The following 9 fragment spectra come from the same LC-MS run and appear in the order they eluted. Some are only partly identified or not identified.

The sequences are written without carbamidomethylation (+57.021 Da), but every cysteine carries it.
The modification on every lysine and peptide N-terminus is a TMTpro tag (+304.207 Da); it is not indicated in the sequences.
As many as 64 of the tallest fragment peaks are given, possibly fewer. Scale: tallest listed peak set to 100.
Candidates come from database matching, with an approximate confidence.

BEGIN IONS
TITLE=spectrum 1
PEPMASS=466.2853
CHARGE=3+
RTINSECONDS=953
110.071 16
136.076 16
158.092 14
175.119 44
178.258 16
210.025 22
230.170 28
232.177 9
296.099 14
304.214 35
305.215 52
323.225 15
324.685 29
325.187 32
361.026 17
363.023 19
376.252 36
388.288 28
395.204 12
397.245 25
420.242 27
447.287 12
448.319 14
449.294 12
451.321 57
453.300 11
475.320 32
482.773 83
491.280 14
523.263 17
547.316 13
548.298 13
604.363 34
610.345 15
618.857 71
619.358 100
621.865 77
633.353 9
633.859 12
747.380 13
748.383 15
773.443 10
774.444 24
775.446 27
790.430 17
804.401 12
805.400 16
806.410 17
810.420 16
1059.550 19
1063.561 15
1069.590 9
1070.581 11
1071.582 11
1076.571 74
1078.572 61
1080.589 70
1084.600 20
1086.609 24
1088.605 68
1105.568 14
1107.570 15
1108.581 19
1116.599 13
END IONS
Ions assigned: y2++ 304.214, cleaved tag 305.215, b1 376.252, y4++ 397.245, y1 451.321, b2 475.320, b3 604.363, b5 790.430
Best match: AVEADRK (0.90)
PTMs: only the fixed ones; Source protein: Sorbin and SH3 domain containing 1 (Sorbs1, A0A5F8MPJ2); Observed mass: 1395.834 Da

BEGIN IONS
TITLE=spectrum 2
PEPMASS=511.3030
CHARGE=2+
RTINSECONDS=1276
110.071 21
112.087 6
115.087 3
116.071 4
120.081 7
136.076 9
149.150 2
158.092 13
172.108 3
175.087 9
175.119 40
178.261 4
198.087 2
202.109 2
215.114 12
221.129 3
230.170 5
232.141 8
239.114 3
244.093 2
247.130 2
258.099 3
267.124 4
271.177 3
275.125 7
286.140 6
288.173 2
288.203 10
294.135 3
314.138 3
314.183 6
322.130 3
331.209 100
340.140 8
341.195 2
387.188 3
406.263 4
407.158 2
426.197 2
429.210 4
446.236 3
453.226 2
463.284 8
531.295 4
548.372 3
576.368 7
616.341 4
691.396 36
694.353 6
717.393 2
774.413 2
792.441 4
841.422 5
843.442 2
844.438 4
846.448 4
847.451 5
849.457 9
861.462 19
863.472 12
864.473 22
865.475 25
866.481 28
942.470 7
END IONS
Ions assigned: Imm-R-NH3 112.087, y1-NH3 158.092, y1 175.119, y2-NH3 215.114, y2 232.141, internal-GLD 286.140, y3-NH3 314.183, y3 331.209, b1 406.263, y4-NH3 429.210, y4 446.236, b2 463.284, a3 548.372, b3 576.368, y6 616.341, b4 691.396
Best match: TGLDVGR (0.99)
PTMs: only the fixed ones; Source protein: Mitochondrial transcription rescue factor 1 (Mtres1, Q9CQF4); Observed mass: 1020.591 Da

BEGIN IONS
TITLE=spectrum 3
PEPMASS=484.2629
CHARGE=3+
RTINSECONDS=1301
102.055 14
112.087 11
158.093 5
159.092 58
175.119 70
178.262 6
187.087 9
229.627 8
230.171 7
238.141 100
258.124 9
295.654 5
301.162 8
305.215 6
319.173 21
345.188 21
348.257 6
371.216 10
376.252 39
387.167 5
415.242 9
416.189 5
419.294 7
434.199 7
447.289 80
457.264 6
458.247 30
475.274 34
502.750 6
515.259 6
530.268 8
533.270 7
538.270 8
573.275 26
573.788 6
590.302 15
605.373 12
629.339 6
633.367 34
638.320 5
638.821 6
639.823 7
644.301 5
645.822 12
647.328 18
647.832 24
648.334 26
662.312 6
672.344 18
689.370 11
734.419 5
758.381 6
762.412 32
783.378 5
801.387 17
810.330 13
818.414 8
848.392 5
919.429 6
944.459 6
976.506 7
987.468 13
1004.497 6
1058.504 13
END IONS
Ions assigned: Imm-E 102.055, Imm-R-NH3 112.087, y1-NH3 158.093, Imm-W 159.092, y1 175.119, y4-NH3++ 229.627, y4++ 238.141, internal-AW 258.124, y5++ 295.654, internal-SGR 301.162, cleaved tag 305.215, y6++ 345.188, a1 348.257, y3-NH3 371.216, b1 376.252, internal-AWE 387.167, internal-DSGR 416.189, a2 419.294, b2 447.289, y4-H2O 457.264, y4-NH3 458.247, y4 475.274, y8++ 502.750, y9++ 538.270, y5-NH3 573.275, y5 590.302, a3 605.373, b3 633.367, y6-NH3 672.344, y6 689.370, a4 734.419, b4 762.412, y7-NH3 801.387, y7 818.414, b6 976.506, y8-NH3 987.468, y8 1004.497, y9-NH3 1058.504
Best match: AAWEVDSGRR (0.99)
PTMs: only the fixed ones; Source protein: Medium-chain specific acyl-CoA dehydrogenase, mitochondrial (Acadm, P45952); Observed mass: 1449.767 Da

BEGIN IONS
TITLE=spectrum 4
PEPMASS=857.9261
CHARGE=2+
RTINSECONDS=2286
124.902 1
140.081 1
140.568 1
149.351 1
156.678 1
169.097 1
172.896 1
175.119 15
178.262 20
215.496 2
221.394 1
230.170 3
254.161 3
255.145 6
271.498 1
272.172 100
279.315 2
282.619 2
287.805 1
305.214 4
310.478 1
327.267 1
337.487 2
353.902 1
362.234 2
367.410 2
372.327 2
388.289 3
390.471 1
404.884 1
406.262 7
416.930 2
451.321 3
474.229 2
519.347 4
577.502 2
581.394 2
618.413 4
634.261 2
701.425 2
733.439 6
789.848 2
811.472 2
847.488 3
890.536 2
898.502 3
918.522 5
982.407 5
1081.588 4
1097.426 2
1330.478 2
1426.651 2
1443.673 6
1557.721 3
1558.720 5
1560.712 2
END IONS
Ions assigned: y1 175.119, y2-H2O 254.161, y2-NH3 255.145, y2 272.172, cleaved tag 305.214, b1 406.262, b2 519.347, b3 618.413, y5 634.261, b4 733.439, b5 847.488, b6 918.522, y8 982.407, b7 1081.588, y9 1097.426, b10-NH3 1426.651, b10 1443.673
Best match: TLVDNAYSCDPR (0.99)
PTMs: only the fixed ones; Source protein: DnaJ homolog subfamily C member 2 (Dnajc2, P54103); Observed mass: 1713.838 Da

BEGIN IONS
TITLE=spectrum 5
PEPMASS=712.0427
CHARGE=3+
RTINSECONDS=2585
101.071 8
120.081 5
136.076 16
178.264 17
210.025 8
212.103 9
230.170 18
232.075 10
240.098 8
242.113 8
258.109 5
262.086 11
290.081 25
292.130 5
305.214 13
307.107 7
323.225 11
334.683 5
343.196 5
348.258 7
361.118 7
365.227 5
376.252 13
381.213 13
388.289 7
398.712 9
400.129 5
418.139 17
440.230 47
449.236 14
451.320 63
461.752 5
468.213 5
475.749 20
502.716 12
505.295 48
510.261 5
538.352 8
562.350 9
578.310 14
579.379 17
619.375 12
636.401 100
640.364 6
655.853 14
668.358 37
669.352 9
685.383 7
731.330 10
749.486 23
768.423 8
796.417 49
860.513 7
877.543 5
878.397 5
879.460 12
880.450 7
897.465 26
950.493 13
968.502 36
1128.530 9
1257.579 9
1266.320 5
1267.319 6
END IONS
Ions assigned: Imm-Q 101.071, Imm-Y 136.076, internal-AC 232.075, internal-EQ-H2O 240.098, internal-EQ 258.109, internal-CE-CO 262.086, internal-CE 290.081, internal-YQ 292.130, cleaved tag 305.214, a1 348.258, internal-ACE 361.118, b1 376.252, internal-CEQ-H2O 400.129, internal-CEQ 418.139, y1 451.320, b2 505.295, y2-NH3 562.350, y2 579.379, y3-NH3 619.375, y3 636.401, a3 640.364, b3 668.358, y4 749.486, a4 768.423, b4 796.417, y5-NH3 860.513, y5 877.543, b5-H2O 879.460, b5 897.465, b6-H2O 950.493, b6 968.502, b7 1128.530, b8 1257.579
Best match: AEYQTACEQLGQK (0.99)
PTMs: only the fixed ones; Source protein: Extracellular sulfatase Sulf-2 (Sulf2, Q8CFG0); Observed mass: 2133.106 Da

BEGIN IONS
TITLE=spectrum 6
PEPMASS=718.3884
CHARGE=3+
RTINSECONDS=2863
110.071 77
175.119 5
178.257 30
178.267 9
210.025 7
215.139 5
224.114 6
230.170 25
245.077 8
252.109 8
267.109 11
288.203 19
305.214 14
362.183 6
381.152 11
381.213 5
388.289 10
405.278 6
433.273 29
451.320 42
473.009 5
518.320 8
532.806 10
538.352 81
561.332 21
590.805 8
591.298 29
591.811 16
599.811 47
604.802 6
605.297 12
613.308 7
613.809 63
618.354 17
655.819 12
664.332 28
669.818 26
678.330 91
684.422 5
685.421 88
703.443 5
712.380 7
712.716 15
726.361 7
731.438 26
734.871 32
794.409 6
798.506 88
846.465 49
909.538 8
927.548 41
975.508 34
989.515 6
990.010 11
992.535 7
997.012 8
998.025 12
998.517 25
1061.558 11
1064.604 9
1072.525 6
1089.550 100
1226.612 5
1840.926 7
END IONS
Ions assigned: Imm-H 110.071, internal-NH-CO 224.114, internal-DE 245.077, internal-NH 252.109, internal-HE 267.109, cleaved tag 305.214, internal-ENH 381.152, a1 405.278, b1 433.273, y1 451.320, y6++ 532.806, y2 538.352, b2 561.332, b8-H2O++ 604.802, b8-NH3++ 605.297, b8++ 613.809, b3 618.354, b9-NH3++ 669.818, b9++ 678.330, y3 685.421, a4 703.443, p-H2O+++ 712.380, p-NH3+++ 712.716, b10-NH3++ 726.361, b4 731.438, b10++ 734.871, y4 798.506, b5 846.465, y5-H2O 909.538, y5 927.548, b6 975.508, a7 1061.558, y6 1064.604, b7-NH3 1072.525, b7 1089.550, b8 1226.612
Best match: QQGLDENHELFSK (0.99)
PTMs: only the fixed ones; Observed mass: 2152.143 Da

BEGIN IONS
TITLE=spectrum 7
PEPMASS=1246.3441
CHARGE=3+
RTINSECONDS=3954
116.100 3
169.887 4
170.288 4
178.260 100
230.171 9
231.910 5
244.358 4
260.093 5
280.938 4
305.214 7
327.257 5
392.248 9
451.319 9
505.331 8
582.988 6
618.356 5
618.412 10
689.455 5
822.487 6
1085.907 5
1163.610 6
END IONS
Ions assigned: cleaved tag 305.214, b1 392.248, y1 451.319, b2 505.331, b3 618.412, b4 689.455, y4 822.487, b8 1163.610
Best match: SLIASEEEYSTKEDKYEEEIK (0.90)
PTMs: only the fixed ones; Source protein: Isoform 2 of Tropomyosin beta chain (Tpm2, P58774-2); Observed mass: 3736.010 Da

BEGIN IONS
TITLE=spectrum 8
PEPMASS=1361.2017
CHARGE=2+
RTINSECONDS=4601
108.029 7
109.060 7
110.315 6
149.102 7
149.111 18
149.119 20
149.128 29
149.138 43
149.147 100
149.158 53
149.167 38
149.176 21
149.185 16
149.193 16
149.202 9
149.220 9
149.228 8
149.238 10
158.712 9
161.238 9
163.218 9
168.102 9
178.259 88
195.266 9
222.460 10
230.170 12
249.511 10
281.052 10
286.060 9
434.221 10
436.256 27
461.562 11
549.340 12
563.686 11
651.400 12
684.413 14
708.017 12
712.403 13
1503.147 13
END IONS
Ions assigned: b1 436.256, b2 549.340, y3 651.400, a3 684.413, b3 712.403
Best match: MLYYGENQELGPEEIAEK (0.60); alternatively none of these (0.40)
Observed mass: 2720.389 Da

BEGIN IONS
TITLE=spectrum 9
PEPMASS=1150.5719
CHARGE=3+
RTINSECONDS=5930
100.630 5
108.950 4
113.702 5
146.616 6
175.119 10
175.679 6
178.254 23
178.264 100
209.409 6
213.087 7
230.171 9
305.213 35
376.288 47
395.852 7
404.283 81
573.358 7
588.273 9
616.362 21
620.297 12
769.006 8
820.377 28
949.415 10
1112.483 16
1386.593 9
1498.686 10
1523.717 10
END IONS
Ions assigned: y1 175.119, internal-PD 213.087, cleaved tag 305.213, a1 376.288, b1 404.283, b3 616.362, y4 620.297, y6 820.377, y7 949.415, y8 1112.483, y11 1498.686, y22++ 1523.717
Best match: VPDITECKEGDVLCIYEAEMQWR (0.90)
PTMs: only the fixed ones; Source protein: NADH dehydrogenase [ubiquinone] 1 beta subcomplex subunit 10 (Ndufb10, Q9DCS9); Observed mass: 3448.694 Da

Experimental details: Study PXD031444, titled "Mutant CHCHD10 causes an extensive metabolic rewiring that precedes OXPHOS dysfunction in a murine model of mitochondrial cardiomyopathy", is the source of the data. The origin of the sample is Mus musculus. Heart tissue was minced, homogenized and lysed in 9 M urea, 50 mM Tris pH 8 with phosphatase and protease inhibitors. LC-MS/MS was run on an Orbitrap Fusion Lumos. Experimental condition: material: heart. The peptides come from proteins digested with trypsin. Acquisition details: instrument Orbitrap Fusion Lumos, fragmentation HCD.